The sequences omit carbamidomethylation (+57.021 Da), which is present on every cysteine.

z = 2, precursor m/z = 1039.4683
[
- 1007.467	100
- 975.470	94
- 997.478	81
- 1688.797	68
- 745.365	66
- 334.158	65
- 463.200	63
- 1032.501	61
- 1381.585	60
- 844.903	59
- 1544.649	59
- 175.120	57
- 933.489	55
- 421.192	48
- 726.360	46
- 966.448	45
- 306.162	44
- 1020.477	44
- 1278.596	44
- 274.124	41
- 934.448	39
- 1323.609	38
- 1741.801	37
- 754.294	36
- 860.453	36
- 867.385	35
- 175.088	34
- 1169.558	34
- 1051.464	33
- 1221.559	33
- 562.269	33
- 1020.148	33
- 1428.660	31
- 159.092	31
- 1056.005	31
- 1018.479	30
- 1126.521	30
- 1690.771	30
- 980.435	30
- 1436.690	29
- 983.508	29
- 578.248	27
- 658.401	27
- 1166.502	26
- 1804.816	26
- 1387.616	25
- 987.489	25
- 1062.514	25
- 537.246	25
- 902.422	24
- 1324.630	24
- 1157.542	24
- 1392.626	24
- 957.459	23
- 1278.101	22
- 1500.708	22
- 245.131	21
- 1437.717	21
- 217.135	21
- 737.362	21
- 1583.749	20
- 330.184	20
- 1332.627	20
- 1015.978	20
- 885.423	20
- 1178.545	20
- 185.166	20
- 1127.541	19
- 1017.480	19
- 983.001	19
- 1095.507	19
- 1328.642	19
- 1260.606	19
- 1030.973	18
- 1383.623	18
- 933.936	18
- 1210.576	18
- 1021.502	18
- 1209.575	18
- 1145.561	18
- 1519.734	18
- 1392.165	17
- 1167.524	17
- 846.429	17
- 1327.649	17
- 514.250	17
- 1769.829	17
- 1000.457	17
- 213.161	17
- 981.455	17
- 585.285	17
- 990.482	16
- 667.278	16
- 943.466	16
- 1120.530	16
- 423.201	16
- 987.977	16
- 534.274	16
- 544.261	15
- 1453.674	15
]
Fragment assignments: {"y1 +R": 175.120, "y8": 980.435, "y9 +A": 1051.464, "y10 +D": 1166.502, "y12 +SQ": 1381.585, "y13 +Y": 1544.649, "y15 +FI": 1804.816, "b2 +LC": 274.124, "b3 +F": 421.192, "b4 +I": 534.274, "y6-H2O": 745.365, "Imm-W": 159.092}
Rank 1: LCFIYSQDAGCSWSEVR
How sure: 99%
Also possible: -
PTMs: only the fixed ones | Theoretical neutral mass: 2076.9033 Da | Mass error: +9.0 ppm | Explained intensity: 16% | Protein's organism: Homo sapiens | Measured neutral mass: 2076.922 Da | Residues the ladder does not order: L1-C2, S6-Q7, G10-V16
Another precursor seems to contribute: FWEVISDEHGIDPTGTYHGDSDLQLER [z=3] - b2 334.158, b3 463.200, b4 562.269, y7 860.453, y9 1032.501, y10 1169.558, y11 1332.627, y15 1688.797

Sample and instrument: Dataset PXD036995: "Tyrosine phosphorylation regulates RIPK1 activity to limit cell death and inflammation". The sample under study is from Homo sapiens. Recorded for this sample: strain: HEK293T; material: cells; genotype: overexpression of Flag-tagged human RIPK1; treatment: anti-Flag pull-down of Flag-RIPK1; extract: anti-Flag immunoprecipitate, in-gel tryptic digest. The sample was digested using trypsin. The peptide ions were fragmented by HCD; the mass spectrometer was Orbitrap Fusion.